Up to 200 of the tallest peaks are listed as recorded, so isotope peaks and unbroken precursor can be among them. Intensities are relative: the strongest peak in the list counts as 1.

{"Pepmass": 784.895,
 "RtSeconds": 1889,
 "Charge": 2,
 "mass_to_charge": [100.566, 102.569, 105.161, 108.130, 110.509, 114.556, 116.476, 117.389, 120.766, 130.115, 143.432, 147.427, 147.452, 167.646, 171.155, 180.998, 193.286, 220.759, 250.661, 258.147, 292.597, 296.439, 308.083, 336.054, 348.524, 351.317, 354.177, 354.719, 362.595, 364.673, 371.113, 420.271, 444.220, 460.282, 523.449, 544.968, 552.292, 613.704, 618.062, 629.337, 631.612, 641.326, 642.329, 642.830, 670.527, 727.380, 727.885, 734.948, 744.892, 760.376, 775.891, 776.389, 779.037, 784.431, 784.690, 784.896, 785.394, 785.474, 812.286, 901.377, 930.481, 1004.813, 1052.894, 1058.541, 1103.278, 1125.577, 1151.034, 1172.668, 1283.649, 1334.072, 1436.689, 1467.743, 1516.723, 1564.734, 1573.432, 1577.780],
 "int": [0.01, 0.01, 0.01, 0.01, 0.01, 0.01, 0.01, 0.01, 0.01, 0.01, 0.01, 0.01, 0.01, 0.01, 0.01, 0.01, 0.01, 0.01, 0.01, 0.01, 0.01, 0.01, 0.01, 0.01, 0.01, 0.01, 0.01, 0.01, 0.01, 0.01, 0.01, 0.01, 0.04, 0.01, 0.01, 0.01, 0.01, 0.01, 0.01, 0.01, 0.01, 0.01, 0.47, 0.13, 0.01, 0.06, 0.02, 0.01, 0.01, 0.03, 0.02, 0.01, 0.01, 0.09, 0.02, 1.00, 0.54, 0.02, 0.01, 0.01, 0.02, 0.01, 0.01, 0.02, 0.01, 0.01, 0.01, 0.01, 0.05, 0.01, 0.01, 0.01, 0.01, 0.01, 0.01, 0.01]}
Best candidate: DGIPGAQGIMGKPGDR (very likely)
PTMs: none; Monoisotopic mass: 1567.7777 Da; Cleavages seen: 7 of 15; Residues the ladder does not order: G2-I3, P4-A6, G8-I9, G11-K12, P13-R16
Fragment ions: 784.896 precursor++; 785.394 precursor++ 13C; 642.329 y13++; 642.830 y13++ 13C; 727.380 y15++; 1283.649 y13; 444.220 y4; 760.376 y7; 930.481 y9; 775.891 precursor-H2O++; 1058.541 y10; 727.885 y15++ 13C; 258.147 a3; 354.177 internal PGAQ; 629.337 y6; 776.389 precursor-H2O++ 13C; 1125.577 b12

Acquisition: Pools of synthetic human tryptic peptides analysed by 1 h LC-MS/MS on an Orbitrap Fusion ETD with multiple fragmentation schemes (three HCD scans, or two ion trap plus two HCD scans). Fragmented by HCD. These are synthetic peptides, not a digest.